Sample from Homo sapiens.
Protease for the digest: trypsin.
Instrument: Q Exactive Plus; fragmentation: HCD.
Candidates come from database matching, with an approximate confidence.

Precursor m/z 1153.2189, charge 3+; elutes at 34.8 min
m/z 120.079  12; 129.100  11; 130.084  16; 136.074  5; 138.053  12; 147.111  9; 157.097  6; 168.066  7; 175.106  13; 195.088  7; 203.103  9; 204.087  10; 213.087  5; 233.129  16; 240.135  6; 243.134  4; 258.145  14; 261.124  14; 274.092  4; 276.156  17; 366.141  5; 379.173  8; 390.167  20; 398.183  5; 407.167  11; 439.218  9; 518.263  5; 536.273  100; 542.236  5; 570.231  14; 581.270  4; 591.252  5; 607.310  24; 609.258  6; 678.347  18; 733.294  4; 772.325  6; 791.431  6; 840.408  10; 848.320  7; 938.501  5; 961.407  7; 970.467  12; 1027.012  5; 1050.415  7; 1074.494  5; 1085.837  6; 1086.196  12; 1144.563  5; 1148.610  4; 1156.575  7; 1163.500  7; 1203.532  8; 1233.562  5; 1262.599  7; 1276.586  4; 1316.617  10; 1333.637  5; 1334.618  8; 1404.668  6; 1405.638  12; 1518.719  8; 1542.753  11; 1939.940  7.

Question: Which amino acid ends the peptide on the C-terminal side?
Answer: Lysine, symbol K.

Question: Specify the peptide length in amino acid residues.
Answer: Length: 30 residues.

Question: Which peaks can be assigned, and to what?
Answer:
147.11,y1
276.16,y2
439.22,y3
536.27,y4
607.31,y5
678.35,y6
791.43,y7
938.50,y8
1156.58,y10
1542.75,y14
840.41,y15++
1939.94,y17
970.47,y17++
1027.01,y18++
203.10,b2
609.26,b6
772.33,b7
1050.42,b9
1163.50,b10
1276.59,b11
1405.64,b12
1518.72,b13
130.08,y1-NH3
258.15,y2-H2O
518.26,y4-H2O
591.25,b6-H2O
175.11,a2
581.27,a6
195.09,internal-GH
213.09,internal-PD
233.13,internal-PY-CO
240.14,internal-AAP
243.13,internal-LE
261.12,internal-PY
390.17,internal-PYE
398.18,internal-PYH
407.17,internal-PDGH
570.23,internal-PDGHY
733.29,internal-PDGHYY
120.08,F immonium
136.07,Y immonium

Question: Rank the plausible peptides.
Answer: {"TTPDGHYYDILELPYHGDTLSMFIAAPYEK": 0.99}

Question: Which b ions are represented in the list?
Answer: b2, b6, b7, b9, b10, b11, b12 and b13.

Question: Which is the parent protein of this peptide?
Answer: Plasminogen activator inhibitor 1 (SERPINE1, P05121), residues 237 to 266.